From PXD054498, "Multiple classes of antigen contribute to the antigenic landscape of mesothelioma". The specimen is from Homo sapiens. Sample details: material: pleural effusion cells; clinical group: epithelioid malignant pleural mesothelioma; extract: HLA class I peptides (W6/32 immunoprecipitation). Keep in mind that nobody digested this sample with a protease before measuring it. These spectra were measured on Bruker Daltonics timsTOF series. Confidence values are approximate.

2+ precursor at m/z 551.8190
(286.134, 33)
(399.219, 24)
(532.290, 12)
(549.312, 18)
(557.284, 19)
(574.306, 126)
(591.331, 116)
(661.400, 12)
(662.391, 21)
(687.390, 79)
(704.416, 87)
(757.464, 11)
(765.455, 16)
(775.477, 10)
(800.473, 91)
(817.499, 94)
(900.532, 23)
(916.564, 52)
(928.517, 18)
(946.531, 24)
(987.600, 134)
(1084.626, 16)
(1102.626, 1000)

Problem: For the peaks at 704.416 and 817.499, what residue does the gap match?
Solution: gap=113.083; residue=leucine or isoleucine (L/I); residue mass=113.084

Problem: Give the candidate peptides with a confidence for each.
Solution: DAVIIPRYR
Confidence: 99%

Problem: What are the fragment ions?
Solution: 591.33 = y4 | 704.42 = y5 | 817.50 = y6 | 916.56 = y7 | 987.60 = y8 | 286.13 = b3 | 399.22 = b4 | 765.46 = b7 | 928.52 = b8 | 574.31 = y4-NH3 | 687.39 = y5-NH3 | 800.47 = y6-NH3 | 900.53 = a8 | 1102.63 = precursor

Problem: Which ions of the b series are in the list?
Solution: b3, b4, b7 and b8.

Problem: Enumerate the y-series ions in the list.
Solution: y4, y5, y6, y7 and y8.

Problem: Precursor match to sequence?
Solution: That is an error of -5.5 ppm, since the calculated m/z is 551.8220.

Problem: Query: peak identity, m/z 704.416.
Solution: The peak at m/z 704.416 belongs to y5, i.e. the last 5 residues (IPRYR), charge 1+.